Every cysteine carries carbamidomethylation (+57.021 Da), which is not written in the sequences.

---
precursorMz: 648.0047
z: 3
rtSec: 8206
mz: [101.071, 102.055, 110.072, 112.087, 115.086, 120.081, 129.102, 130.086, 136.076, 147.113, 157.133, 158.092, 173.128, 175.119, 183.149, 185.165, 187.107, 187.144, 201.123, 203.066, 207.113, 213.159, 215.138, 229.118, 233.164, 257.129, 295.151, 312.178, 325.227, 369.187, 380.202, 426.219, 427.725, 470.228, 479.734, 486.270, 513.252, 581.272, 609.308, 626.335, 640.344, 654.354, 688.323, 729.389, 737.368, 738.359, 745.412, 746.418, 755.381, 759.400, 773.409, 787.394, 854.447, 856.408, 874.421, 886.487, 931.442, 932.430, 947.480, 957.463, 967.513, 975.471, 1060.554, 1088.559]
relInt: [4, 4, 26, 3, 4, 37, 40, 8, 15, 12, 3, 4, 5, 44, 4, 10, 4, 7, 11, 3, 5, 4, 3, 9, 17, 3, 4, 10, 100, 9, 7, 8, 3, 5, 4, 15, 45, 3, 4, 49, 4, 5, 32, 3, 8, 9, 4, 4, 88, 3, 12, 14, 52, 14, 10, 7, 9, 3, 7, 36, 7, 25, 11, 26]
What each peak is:
| m/z | ion |
|---|---|
| 175.119 | y1 +R |
| 312.178 | y2 +H |
| 426.219 | y3 +N |
| 513.252 | y4 +S |
| 257.129 | y4^2+ |
| 626.335 | y5 +L |
| 755.381 | y6 +E |
| 854.447 | y7 +V |
| 427.725 | y7^2+ |
| 203.066 | b2 +SD |
| 688.323 | b6 |
| 787.394 | b7 +V |
| 874.421 | b8 +S |
| 975.471 | b9 +T |
| 1088.559 | b10 +L |
| 158.092 | y1-17 |
| 295.151 | y2-17 |
| 609.308 | y5-17 |
| 737.368 | y6-18 |
| 738.359 | y6-17 |
| 369.187 | y6-18^2+ |
| 856.408 | b8-18 |
| 957.463 | b9-18 |
| 759.400 | a7 |
| 947.480 | a9 |
| 1060.554 | a10 |
| 173.128 | LS-28 internal |
| 185.165 | LV-28 internal |
| 187.107 | VS internal |
| 187.144 | TL-28 internal |
| 201.123 | LS internal |
| 213.159 | LV internal |
| 215.138 | TL internal |
| 229.118 | DL internal |
| 102.055 | Imm-E |
| 110.072 | Imm-H |
| 112.087 | Imm-R-17 |
Candidates:
  SDLRTDVSTLVELSNHR (99%)
Molecular formula: C80H136N26O30
Precursor mass error: +0.4 ppm
Explained intensity: 64%
Species: Homo sapiens
Observed mass: 1940.992 Da
Order not shown by the fragments: S1-D2, L3-D6

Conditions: Derived from Homo sapiens. Recorded for this sample: material: fibroblast cells; treatment: interleukin 1-beta; extract: nuclear protein fraction; method: data-dependent LC-MS/MS, Q Exactive, label-free. The protease used was trypsin. MS/MS fragmentation: HCD.